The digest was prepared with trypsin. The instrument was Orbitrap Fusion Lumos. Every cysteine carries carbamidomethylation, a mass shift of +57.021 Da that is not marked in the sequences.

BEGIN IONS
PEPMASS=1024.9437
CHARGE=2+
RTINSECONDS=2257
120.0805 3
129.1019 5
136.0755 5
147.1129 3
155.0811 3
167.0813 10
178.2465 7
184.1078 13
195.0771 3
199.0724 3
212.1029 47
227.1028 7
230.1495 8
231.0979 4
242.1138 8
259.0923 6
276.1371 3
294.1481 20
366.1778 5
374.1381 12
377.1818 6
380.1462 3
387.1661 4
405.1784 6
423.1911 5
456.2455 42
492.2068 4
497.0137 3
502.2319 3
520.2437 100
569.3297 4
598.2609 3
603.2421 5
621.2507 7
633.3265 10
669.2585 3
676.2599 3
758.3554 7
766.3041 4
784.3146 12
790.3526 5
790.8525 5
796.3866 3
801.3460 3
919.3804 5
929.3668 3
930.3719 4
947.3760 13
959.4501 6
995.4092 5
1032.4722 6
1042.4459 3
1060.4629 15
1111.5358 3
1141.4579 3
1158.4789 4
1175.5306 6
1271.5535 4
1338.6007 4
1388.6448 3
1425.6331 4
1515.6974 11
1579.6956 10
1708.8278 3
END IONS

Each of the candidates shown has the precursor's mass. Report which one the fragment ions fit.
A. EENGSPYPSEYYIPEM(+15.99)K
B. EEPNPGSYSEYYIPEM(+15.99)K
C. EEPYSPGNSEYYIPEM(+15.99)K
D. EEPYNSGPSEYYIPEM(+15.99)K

B: EEPNPGSYSEYYIPEM(+15.99)K. Matched ions (b and y): 9 for A, 13 for B, 9 for C and 9 for D.

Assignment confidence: 0.99
Matched peaks:
m/z 129.1019: y1-H2O
m/z 136.0755: imm. Y
m/z 147.1129: y1
m/z 230.1495: y2-CH4SO
m/z 231.0979: a2
m/z 242.1138: int(PGS)
m/z 259.0923: b2
m/z 276.1371: y2-H2O
m/z 294.1481: y2
m/z 366.1778: int(PNPG)
m/z 374.1381: int(PEM(+15.99))
m/z 380.1462: int(YSE)
m/z 405.1784: y3-H2O
m/z 423.1911: y3
m/z 456.2455: y4-CH4SO
m/z 492.2068: int(PGSYS)
m/z 502.2319: y4-H2O
m/z 520.2437: y4
m/z 569.3297: y5-CH4SO
m/z 621.2507: int(PGSYSE)
m/z 633.3265: y5
m/z 758.3554: y13-CH4SO++
m/z 790.3526: y13++
m/z 790.8525: y13++ iso1
m/z 796.3866: y6
m/z 959.4501: y7
m/z 1111.5358: y9-CH4SO
m/z 1175.5306: y9
m/z 1338.6007: y10
m/z 1425.6331: y11
m/z 1515.6974: y13-CH4SO
m/z 1579.6956: y13